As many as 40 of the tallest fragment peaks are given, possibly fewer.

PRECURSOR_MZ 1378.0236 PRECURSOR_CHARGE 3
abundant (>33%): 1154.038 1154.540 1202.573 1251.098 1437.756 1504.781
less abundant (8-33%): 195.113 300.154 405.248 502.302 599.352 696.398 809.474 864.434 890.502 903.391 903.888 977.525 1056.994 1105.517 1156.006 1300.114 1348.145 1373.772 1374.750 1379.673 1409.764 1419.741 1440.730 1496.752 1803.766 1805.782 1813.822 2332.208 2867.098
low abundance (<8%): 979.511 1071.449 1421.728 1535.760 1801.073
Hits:
* M(+15.99)AAHPLLNLPYSLPPPPPPPPLPPPPSSGDSNSHFGPYY | 90%
PTMs: oxidation on M1 | Elemental formula: C195H279N45O53S | Calculated monoisotopic mass: 4131.0241 Da | Precursor error: +6.0 ppm | Intensity explained: 70%
Identified fragments:
* 195.113 = int(PP)
* 405.248 = int(LPPP)
* 502.302 = int(PPPPL)
* 599.352 = int(PPPPPL)
* 864.434 = b8
* 903.391 = y17(2+)
* 903.888 = y17(2+) 13C
* 977.525 = b9
* 1056.994 = y20(2+)
* 1071.449 = y9
* 1105.517 = y21(2+)
* 1154.038 = y22(2+)
* 1154.540 = y22(2+) 13C
* 1202.573 = y23(2+)
* 1251.098 = y24(2+)
* 1348.145 = y26(2+)
* 1409.764 = a13
* 1419.741 = b13-H2O
* 1437.756 = b13
* 1805.782 = y17

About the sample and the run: Sample: Homo sapiens. Recorded for this sample: material: prostate tissue (FFPE radical prostatectomy); extract: whole cell protein extract, SAX fractionated; method: Super-SILAC spike-in reference, Q Exactive. Which fragmentation method? HCD.